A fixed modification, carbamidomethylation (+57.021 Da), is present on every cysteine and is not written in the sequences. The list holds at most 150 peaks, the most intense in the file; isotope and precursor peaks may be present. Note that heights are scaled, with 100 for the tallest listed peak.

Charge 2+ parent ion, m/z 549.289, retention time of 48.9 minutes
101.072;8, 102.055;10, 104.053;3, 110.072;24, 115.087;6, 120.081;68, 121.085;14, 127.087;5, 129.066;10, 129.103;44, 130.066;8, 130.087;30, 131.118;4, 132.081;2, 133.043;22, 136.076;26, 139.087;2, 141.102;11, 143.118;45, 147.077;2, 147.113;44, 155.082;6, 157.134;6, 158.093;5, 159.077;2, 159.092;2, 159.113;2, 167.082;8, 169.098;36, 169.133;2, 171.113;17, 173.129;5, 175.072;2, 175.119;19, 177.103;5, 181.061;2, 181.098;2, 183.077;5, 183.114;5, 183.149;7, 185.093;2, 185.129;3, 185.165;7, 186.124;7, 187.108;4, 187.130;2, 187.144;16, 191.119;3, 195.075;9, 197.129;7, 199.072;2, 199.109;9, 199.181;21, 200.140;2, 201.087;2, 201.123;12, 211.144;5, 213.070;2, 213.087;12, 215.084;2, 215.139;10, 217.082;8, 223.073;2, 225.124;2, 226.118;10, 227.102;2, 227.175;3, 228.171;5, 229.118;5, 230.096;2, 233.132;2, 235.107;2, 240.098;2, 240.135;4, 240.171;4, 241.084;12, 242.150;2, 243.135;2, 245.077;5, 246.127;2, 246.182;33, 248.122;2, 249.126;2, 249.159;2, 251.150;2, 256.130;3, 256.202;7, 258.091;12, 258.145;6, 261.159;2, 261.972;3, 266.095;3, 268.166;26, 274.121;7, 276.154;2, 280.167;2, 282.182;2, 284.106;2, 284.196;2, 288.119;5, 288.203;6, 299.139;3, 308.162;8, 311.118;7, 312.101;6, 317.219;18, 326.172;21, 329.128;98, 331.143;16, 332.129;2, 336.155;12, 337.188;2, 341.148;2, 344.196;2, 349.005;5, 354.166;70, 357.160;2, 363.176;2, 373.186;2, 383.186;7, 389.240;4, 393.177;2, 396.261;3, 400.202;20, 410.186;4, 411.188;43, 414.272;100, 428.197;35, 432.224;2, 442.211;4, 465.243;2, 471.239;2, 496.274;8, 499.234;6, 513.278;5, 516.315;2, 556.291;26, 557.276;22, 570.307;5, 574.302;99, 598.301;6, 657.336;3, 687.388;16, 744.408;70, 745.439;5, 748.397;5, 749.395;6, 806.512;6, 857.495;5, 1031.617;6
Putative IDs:
1. (-17.03)-QELGICPAVK, 0.99
Mods: cyclisation to pyroglutamate on the N-terminus | Chemical formula: C48H80N12O15S | Calculated mass: 1096.5587 Da | Species: Homo sapiens | Observed mass: 1096.563 Da | Residues whose order the peaks leave open: Q1-E2
Peak labels: 101.072 -> immonium Q; 102.055 -> immonium E; 129.103 -> y1-H2O+; 130.087 -> y1-NH3+; 133.043 -> immonium C(cam); 147.113 -> y1+; 213.087 -> a2+; 223.073 -> b2-H2O+; 228.171 -> y2-H2O+; 241.084 -> b2+; 246.182 -> y2+; 268.166 -> internal-PAV; 284.196 -> internal-LGI; 317.219 -> y3+; 326.172 -> a3+; 329.128 -> internal-CPA; 331.143 -> internal-GIC; 336.155 -> b3-H2O+; 344.196 -> y6++; 354.166 -> b3+; 393.177 -> b4-H2O+; 396.261 -> y4-H2O+; 411.188 -> b4+; 414.272 -> y4+; 428.197 -> internal-GICP; 442.211 -> internal-ICPA; 557.276 -> y5-NH3+; 574.302 -> y5+; 687.388 -> y6+; 744.408 -> y7+; 857.495 -> y8+

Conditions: In terms of species, the sample is from Homo sapiens. Conditions of this sample: strain: SW480; material: colon carcinoma cells; treatment: KP1537; extract: cytoplasmic fraction; method: shotgun LC-MS/MS, Q Exactive. Protein cleavage by trypsin. The technique used to fragment the peptides was HCD.